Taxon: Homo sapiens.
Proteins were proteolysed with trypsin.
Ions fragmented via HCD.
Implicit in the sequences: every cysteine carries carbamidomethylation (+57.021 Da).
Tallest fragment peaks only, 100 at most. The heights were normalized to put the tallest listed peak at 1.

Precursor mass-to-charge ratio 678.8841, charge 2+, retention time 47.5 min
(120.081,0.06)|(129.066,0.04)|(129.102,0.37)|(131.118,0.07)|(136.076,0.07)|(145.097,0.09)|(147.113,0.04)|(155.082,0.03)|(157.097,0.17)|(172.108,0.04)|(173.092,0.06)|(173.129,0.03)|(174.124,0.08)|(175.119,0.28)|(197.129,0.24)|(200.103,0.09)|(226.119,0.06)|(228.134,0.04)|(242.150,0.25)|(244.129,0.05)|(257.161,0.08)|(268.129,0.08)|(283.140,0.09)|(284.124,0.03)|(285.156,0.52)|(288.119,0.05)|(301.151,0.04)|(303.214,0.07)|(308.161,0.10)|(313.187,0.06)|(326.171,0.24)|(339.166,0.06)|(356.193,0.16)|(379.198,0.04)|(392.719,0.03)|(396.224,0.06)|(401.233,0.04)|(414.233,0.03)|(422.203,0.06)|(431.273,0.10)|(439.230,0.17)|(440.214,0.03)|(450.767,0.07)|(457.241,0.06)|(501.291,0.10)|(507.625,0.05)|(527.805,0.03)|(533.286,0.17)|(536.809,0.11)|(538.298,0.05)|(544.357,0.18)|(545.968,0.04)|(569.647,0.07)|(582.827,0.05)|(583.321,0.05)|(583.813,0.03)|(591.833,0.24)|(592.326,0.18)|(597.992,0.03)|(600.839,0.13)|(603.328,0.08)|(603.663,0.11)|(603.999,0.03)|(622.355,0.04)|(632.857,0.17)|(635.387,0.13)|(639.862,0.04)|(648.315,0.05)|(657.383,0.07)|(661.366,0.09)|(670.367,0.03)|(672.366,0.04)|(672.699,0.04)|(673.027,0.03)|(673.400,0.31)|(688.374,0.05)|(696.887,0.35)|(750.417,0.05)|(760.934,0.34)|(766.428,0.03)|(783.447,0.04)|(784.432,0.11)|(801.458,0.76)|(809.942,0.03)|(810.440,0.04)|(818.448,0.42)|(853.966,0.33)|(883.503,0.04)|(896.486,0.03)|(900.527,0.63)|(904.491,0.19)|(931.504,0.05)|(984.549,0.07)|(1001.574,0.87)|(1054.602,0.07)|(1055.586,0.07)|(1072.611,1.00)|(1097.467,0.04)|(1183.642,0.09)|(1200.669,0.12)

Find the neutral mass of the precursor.
Computed: 1355.754 Da. Method: (m/z − 1.00728) × 2.

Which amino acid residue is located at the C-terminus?
Arginine, written R.

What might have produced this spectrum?
[+43.0058]-LQATVQELQKR (confident, 99%)

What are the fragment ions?
129.102 a1, 145.097 int. AT-28, 155.082 int. AT-18, 157.097 b1, 172.108 int. QA-28, 173.092 int. AT, 175.119 y1, 200.103 int. QA, 228.134 int. VQ, 242.150 int. LQ, 257.161 a2, 268.129 b2-17, 283.140 int. QAT-18, 285.156 b2, 301.151 int. QAT, 303.214 y2, 339.166 b3-17, 356.193 b3, 392.719 y6-17^2, 401.233 y6^2, 431.273 y3, 439.230 b4-18, 440.214 b4-17, 450.767 y7^2, 457.241 b4, 501.291 y8^2, 527.805 y9-18^2, 536.809 y9^2, 538.298 b5-18, 544.357 y4, 582.827 b10-18^2, 591.833 b10^2, 592.326 y10-17^2, 600.839 y10^2, 670.367 p-17^2, 673.400 y5, 783.447 y6-18, 784.432 y6-17, 801.458 y6, 883.503 y7-17, 900.527 y7, 984.549 y8-17, 1001.574 y8, 1054.602 y9-18, 1055.586 y9-17, 1072.611 y9, 1183.642 y10-17, 1200.669 y10